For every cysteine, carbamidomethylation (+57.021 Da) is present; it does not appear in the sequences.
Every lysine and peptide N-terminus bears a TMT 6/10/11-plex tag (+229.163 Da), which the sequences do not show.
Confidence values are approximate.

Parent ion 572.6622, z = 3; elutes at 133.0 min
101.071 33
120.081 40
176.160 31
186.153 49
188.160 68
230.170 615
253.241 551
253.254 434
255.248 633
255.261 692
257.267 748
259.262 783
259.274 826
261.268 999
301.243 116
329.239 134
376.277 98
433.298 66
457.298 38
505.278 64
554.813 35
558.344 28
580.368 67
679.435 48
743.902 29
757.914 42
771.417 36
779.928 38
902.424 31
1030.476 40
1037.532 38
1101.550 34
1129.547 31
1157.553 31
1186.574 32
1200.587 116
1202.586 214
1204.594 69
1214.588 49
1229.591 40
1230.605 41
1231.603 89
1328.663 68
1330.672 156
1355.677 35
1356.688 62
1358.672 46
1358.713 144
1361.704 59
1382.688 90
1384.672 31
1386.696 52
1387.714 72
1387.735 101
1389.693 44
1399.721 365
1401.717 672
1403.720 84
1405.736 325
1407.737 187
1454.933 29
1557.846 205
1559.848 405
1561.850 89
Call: VQTTVQEVFGK with a sodium ion in place of a proton (+21.982 Da); the site is not settled
ID confidence: 0.40
Measured neutral mass: 1714.965 Da
Ions assigned: 101.071 immonium Q, 120.081 immonium F, 230.170 whole tag, 301.243 a1, 329.239 b1, 376.277 y1, 433.298 y2, 457.298 b2, 558.344 b3, 580.368 y3, 679.435 y4, 1387.735 y10

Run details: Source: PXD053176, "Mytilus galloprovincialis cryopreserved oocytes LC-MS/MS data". The sample was prepared from Mytilus galloprovincialis. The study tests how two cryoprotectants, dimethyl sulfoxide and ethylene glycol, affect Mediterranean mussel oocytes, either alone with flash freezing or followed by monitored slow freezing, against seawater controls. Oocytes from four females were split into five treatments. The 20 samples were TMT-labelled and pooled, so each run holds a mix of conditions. Sample details: material: oocytes; multiplexed conditions: seawater control, DMSO 1.5 M, ethylene glycol 1.5 M, each cryoprotectant with flash freezing or monitored slow freezing; fraction: 6. The digestion used trypsin. For these measurements the instrument was LTQ Orbitrap Elite.